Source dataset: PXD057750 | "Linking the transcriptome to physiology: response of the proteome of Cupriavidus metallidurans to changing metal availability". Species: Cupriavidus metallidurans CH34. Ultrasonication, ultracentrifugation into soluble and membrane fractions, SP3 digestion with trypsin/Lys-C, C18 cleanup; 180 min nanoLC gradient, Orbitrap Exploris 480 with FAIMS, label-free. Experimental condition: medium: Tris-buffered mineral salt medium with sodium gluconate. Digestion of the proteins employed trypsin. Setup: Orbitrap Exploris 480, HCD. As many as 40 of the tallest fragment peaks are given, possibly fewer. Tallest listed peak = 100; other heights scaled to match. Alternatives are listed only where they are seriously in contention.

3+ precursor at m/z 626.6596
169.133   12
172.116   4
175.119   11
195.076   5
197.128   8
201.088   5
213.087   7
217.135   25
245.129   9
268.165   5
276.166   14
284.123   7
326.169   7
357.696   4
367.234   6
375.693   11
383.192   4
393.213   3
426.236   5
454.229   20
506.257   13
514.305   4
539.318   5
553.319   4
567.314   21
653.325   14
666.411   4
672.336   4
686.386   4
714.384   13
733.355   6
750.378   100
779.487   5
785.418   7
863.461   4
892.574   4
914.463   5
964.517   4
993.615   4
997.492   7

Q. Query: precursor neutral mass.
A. 1876.957 Da, the result of (m/z minus 1.00728) times 3.

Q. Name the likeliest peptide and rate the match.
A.
#1 PVEGAIFAETIPFTETR (near certain, 99%)

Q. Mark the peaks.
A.
  175.12 y1
  276.17 y2
  506.26 y4
  653.33 y5
  750.38 y6
  375.69 y6++
  863.46 y7
  964.52 y8
  197.13 b2
  326.17 b3
  383.19 b4
  454.23 b5
  567.31 b6
  714.38 b7
  785.42 b8
  914.46 b9
  733.36 y6-NH3
  997.49 b10-H2O
  169.13 a2
  426.24 a5
  539.32 a6
  686.39 a7
  201.09 internal-AE
  217.14 internal-PF-CO
  245.13 internal-PF

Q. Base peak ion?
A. It is y6 at m/z 750.378: the last 6 residues (PFTETR), charge 1+.

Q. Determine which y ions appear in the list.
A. y1, y2, y4, y5, y6, y7 and y8.